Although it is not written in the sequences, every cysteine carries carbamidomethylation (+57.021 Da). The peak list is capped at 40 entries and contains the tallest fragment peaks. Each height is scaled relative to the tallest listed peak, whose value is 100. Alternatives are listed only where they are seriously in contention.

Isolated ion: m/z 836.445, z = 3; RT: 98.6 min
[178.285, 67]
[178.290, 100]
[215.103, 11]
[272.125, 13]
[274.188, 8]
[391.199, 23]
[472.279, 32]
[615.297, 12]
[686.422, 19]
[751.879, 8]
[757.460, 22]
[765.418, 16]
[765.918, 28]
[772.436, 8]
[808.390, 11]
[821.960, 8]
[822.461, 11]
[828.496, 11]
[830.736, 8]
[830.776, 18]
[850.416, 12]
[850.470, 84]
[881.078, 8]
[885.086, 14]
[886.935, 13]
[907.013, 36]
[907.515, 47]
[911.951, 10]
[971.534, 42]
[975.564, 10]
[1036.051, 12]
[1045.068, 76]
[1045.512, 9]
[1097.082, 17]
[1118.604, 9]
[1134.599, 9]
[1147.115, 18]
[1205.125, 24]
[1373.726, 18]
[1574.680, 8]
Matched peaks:
y(15)(2+)	850.470
y(18)(2+)	1045.068
y(16)(2+) 13C	907.515
y(17)(2+)	971.534
y(16)(2+)	907.013
y(13)(2+) 13C	765.918
y(7)	757.460
y(6)	686.422
p-NH3(3+)	830.776
y(20)(2+)	1147.115
y(12)	1373.726
y(13)(2+)	765.418
b(3)	272.125
y(8)	828.496
b(2)	215.103
y(14)(2+) 13C	822.461
b(7)	808.390
y(9)	975.564
y(19)(2+)	1118.604
b(10)	1134.599
y(14)(2+)	821.960
y(2)	274.188
Best hit: VDGFFEIGLRPWDFAAGELLVR (confidence 99%)
Formula: C119H175N29O31; Theoretical neutral mass: 2506.3009 Da; Matched intensity: 58%; Backbone bonds with an ion: 14 of 21; Protein match: Nus factor SuhB (suhB, P0ADG6); Neutral mass: 2506.313 Da; Order taken from the database: V1-D2, P11-D13, G17-L20, V21-R22

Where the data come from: The sample derives from Escherichia coli. The sample: fraction: peptide SEC fraction 7. Digestion: trypsin. Run on Orbitrap Fusion Lumos, fragmented with HCD.